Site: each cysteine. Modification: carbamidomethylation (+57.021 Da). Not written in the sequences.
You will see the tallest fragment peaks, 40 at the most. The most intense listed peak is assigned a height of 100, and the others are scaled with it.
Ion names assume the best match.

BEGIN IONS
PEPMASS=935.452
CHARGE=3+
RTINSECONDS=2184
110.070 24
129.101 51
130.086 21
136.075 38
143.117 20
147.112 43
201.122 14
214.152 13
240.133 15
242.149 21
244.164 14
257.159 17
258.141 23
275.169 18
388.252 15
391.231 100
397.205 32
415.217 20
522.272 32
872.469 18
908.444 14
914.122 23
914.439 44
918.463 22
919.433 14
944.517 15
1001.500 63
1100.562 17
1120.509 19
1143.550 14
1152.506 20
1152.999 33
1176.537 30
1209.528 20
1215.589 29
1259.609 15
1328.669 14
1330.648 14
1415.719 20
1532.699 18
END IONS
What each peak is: 129.101 y1-H2O; 147.112 y1; 136.075 imm Y; 1152.999 b20++ M+1; 1176.537 b10; 110.070 imm H; 258.141 y2-NH3; 130.086 y1-NH3; 1152.506 b20++; 1209.528 y21-H2O++; 872.469 y8; 275.169 y2; 257.159 y2-H2O; 388.252 y3
Matches:
#1 IVRPETSYDDLEEM[+15.9949]THNAEGILQK	0.90
Chemical formula: C119H190N32O44S; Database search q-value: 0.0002; Precursor neutral mass: 2803.334 Da

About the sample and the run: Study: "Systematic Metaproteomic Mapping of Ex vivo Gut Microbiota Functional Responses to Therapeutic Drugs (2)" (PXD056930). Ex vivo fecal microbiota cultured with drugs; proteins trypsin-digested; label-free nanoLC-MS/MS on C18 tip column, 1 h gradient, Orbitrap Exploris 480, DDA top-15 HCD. The sample: organism: human gut metagenome; material: feces (ex vivo cultured gut microbiota). Protein digestion was performed with trypsin. The instrument was Orbitrap Exploris 480, and the fragmentation method was HCD.